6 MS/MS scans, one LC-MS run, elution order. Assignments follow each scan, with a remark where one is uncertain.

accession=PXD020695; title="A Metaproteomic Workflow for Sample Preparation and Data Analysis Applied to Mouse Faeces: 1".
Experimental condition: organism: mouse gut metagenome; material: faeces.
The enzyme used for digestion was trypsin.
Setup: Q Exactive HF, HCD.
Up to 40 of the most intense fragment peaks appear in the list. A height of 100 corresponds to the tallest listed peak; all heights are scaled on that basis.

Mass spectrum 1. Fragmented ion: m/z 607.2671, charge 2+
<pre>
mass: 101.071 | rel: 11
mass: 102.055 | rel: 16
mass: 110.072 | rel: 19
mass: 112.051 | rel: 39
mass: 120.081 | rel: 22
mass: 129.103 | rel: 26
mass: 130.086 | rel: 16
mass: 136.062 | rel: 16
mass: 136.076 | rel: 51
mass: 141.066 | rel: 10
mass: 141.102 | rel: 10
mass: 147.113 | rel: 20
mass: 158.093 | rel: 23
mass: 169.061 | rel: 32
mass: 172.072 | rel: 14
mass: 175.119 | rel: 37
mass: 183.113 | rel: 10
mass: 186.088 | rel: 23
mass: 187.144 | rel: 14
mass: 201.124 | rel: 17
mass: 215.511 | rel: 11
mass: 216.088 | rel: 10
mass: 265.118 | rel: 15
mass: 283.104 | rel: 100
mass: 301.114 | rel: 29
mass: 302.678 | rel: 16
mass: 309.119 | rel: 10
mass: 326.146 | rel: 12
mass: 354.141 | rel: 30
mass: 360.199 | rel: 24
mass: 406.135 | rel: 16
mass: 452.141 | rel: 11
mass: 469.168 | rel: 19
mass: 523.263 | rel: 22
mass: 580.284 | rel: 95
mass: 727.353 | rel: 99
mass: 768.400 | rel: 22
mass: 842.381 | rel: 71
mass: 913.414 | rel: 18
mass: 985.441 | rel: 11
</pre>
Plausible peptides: unidentified

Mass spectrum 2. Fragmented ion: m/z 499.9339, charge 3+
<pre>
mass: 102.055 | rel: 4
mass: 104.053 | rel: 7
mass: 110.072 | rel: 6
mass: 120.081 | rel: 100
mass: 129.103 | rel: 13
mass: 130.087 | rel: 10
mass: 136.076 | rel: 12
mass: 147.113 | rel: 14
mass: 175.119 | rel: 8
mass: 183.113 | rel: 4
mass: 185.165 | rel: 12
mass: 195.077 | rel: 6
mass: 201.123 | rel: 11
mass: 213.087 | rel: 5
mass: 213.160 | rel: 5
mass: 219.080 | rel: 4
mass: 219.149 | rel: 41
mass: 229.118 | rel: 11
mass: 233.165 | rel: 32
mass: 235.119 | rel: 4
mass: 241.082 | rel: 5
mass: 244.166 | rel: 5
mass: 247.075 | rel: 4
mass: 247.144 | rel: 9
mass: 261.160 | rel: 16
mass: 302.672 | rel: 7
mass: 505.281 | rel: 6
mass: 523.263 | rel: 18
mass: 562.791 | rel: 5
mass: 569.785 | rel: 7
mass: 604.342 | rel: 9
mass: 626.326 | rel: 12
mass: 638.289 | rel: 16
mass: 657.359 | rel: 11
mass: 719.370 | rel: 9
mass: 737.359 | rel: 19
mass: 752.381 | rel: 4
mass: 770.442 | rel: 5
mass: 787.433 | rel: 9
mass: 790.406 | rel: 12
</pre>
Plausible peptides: no reliable match

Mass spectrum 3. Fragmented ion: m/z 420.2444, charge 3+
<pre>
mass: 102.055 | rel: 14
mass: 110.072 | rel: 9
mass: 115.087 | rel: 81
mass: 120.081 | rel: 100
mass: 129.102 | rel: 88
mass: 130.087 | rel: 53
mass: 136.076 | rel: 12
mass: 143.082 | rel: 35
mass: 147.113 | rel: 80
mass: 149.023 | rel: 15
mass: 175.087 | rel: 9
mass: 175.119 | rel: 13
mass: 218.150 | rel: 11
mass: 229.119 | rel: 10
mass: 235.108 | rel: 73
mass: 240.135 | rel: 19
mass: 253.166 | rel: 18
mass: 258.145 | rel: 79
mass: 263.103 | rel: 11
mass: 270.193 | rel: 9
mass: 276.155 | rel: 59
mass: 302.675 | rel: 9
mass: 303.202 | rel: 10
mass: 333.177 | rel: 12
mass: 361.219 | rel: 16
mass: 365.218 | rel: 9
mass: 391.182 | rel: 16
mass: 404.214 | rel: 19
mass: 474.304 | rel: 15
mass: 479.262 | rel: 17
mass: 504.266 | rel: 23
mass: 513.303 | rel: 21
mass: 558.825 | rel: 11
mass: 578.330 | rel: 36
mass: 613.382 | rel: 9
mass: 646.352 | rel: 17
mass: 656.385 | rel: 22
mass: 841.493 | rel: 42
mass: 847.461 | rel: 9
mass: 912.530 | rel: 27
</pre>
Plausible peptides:
1. KVDGIVGDLSVR picked at isotope +1 | probable, 90%
Monoisotopic mass: 1256.7089 Da
Stretches of unproven order: K1-I5, G7-D8, S10-V11
Identified fragments:
- y1, 175.119
- y3, 361.219
- y4, 474.304
- y6, 646.352
- b5, 513.303

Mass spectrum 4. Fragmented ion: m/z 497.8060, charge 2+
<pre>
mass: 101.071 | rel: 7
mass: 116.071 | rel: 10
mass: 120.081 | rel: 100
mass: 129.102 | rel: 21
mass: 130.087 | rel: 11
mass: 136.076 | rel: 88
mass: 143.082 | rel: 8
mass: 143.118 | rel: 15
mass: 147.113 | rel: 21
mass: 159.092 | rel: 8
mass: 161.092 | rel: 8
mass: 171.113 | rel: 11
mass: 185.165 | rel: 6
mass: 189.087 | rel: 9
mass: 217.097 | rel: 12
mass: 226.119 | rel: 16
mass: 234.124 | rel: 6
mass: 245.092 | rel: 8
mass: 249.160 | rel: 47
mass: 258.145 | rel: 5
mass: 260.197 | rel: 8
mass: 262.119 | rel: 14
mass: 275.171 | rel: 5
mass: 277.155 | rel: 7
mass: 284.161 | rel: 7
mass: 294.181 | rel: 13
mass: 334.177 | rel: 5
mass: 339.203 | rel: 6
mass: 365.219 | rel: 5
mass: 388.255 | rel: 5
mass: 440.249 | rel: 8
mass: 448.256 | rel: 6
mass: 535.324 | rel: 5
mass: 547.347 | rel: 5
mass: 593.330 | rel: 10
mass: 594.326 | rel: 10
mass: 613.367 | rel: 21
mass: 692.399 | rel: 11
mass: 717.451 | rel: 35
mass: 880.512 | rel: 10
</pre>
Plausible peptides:
1. LYGLTSVIK picked at isotope +1 | secure, 99%
Monoisotopic mass: 992.5906 Da
Stretches of unproven order: T5-V7
Identified fragments:
- y1, 147.113
- y2, 260.197
- y5, 547.347
- y7, 717.451
- y8, 880.512
- b2, 277.155
- b3, 334.177
- y1-H2O, 129.102
- y1-NH3, 130.087
- a2, 249.160
- immonium Y, 136.076

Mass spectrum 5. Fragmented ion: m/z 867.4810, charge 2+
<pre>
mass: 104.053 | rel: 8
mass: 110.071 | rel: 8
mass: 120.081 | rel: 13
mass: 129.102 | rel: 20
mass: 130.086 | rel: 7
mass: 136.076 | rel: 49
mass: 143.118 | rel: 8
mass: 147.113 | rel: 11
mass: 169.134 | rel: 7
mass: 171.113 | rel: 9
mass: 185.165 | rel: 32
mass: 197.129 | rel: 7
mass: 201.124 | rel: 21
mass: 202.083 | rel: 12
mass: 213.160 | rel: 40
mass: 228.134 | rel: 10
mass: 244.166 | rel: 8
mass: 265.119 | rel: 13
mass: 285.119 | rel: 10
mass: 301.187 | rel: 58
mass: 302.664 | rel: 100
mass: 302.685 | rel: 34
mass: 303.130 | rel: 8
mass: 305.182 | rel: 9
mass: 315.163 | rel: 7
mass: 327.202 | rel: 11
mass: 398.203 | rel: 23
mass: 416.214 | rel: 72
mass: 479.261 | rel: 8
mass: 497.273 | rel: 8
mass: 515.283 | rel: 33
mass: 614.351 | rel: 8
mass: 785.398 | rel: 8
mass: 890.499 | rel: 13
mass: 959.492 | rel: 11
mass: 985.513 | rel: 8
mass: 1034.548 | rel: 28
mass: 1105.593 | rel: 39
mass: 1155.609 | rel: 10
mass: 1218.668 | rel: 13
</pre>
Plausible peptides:
1. KGESIIFSAGLSEVAPK picked at isotope +1 | probable, 85%
Monoisotopic mass: 1731.9407 Da
Stretches of unproven order: K1-E3, S4-I5, F7-A15
Identified fragments:
- y1, 147.113
- y2, 244.166
- y11, 1105.593
- y12, 1218.668
- b3, 315.163
- b5, 515.283
- y1-H2O, 129.102
- y1-NH3, 130.086
- b5-H2O, 497.273
- immonium F, 120.081

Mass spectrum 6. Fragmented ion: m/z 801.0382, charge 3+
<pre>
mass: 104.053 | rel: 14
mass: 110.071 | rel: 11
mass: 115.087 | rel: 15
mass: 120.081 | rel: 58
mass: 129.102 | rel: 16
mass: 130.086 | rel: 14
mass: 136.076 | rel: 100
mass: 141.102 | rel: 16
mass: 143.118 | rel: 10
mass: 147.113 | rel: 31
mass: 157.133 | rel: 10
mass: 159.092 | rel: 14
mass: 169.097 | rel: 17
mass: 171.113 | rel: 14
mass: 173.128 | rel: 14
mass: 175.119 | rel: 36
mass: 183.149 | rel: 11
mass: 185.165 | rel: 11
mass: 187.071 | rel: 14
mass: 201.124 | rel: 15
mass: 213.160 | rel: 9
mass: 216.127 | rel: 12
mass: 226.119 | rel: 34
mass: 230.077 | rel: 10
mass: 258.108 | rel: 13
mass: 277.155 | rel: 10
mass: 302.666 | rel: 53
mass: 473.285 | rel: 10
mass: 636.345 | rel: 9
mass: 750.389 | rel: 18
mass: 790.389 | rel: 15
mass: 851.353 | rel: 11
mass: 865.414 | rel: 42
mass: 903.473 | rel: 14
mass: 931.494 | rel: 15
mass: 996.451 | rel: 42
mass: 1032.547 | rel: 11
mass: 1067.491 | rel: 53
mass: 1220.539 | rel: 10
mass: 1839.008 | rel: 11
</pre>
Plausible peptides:
1. VAYTDDWGPQSIAMDNYNAIR picked at isotope +1 | secure, 98%
Monoisotopic mass: 2399.0852 Da
Stretches of unproven order: V1-A2, Y3-W7, G8-I12, N18-I20
Identified fragments:
- y1, 175.119
- y4, 473.285
- y5, 636.345
- y6, 750.389
- y7, 865.414
- y8, 996.451
- y9, 1067.491
- b2, 171.113
- b7, 851.353
- a2, 143.118
- internal-SI-CO, 173.128
- internal-SI, 201.124
- internal-PQ, 226.119
- internal-DN, 230.077
- immonium M, 104.053
- immonium Y, 136.076
- immonium W, 159.092